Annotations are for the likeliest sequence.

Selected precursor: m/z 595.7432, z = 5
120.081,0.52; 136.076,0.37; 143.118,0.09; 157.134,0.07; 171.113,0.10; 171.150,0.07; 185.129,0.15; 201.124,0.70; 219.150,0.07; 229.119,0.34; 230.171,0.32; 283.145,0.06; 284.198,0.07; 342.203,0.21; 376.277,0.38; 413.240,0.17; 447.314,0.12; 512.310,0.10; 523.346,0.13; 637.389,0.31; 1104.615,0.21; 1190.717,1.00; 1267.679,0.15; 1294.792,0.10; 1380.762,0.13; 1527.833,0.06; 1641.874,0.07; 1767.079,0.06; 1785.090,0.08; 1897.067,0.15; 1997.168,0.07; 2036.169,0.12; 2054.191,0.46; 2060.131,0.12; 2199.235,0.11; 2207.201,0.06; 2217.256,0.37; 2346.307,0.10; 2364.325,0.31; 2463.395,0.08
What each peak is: 376.277 [y1], 523.346 [y2], 637.389 [y3], 1294.792 [y7], 1767.079 [y9], 1997.168 [y11], 2054.191 [y12], 2217.256 [y13], 2364.325 [y14], 2463.395 [y15], 229.119 [b2], 342.203 [b3], 413.240 [b4], 512.310 [b5], 2036.169 [y12-H2O], 2199.235 [y13-H2O], 2346.307 [y14-H2O], 201.124 [a2], 143.118 [internal AV-CO], 157.134 [internal LA-CO], 171.113 [internal AV], 185.129 [internal LA], 284.198 [internal LAV], 120.081 [Imm-F], 136.076 [Imm-Y], 230.171 [tag ion]
Top hit: DLLAVVFYGTEK(tmt)DK(tmt)NSVNFK(tmt) [high, 99%]
Formula: C129[13C]12H223N28[15N]3O38 | Theoretical neutral mass: 2973.6784 Da | Error: +0.4 ppm | Share of listed intensity explained: 71% | Bonds covered: 13 of 19 | Protein: X-ray repair cross-complementing protein 6 (XRCC6, P12956) | Location: 81-100 | Stretches of unproven order: D1-L2, T10-E11, K12-D13, K14-V17

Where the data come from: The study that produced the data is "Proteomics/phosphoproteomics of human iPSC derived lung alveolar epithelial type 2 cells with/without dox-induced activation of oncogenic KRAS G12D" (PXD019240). The biological material was derived from Homo sapiens. Protease used: trypsin. Instrument | Q Exactive HF-X. Processing: isotope clusters collapsed and converted to charge 1; other peaks left as measured.